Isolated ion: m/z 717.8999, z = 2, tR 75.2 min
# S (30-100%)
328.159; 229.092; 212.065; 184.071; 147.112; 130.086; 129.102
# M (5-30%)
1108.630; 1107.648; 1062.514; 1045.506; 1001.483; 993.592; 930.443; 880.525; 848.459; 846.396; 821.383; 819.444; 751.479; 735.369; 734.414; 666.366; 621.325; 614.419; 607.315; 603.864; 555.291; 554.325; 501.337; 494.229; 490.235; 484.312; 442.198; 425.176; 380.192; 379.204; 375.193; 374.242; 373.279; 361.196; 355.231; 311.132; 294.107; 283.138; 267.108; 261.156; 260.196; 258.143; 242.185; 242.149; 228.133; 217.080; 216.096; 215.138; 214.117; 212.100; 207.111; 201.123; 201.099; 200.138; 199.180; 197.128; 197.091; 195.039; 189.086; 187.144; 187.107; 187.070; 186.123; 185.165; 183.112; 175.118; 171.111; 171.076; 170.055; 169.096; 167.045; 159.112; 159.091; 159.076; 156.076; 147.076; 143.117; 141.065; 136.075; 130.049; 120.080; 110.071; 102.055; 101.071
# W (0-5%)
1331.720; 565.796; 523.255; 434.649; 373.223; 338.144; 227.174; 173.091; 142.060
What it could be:
- NNVNLEHIQILK [90%]
Chemical formula: C63H107N19O19 | Calculated mass: 1433.7991 Da | Mass error: -9.6 ppm | Share of listed intensity explained: 57% | Stretches of unproven order: none
Matched peaks:
m/z 147.112: y1
m/z 260.196: y2
m/z 373.279: y3
m/z 501.337: y4
m/z 614.419: y5
m/z 751.479: y6
m/z 880.525: y7
m/z 993.592: y8
m/z 1107.648: y9
m/z 554.325: y9²⁺
m/z 603.864: y10²⁺
m/z 229.092: b2
m/z 328.159: b3
m/z 442.198: b4
m/z 555.291: b5
m/z 821.383: b7
m/z 1062.514: b9
m/z 129.102: y1-H2O
m/z 130.086: y1-NH3
m/z 242.185: y2-H2O
m/z 484.312: y4-NH3
m/z 212.065: b2-NH3
m/z 311.132: b3-NH3
m/z 425.176: b4-NH3
m/z 1045.506: b9-NH3
m/z 523.255: b9-NH3²⁺
m/z 201.099: a2
m/z 186.123: internal NV-CO
m/z 199.180: internal IL-CO
m/z 200.138: internal NL-CO
m/z 214.117: internal NV
m/z 227.174: internal IL
m/z 228.133: internal NL
m/z 242.149: internal IQ
m/z 267.108: internal EH
m/z 355.231: internal IQI
m/z 380.192: internal LEH
m/z 101.071: Imm-Q
m/z 102.055: Imm-E
m/z 110.071: Imm-H

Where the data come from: Enzymatic digestion was performed using trypsin. Run on Q Exactive, fragmented with HCD.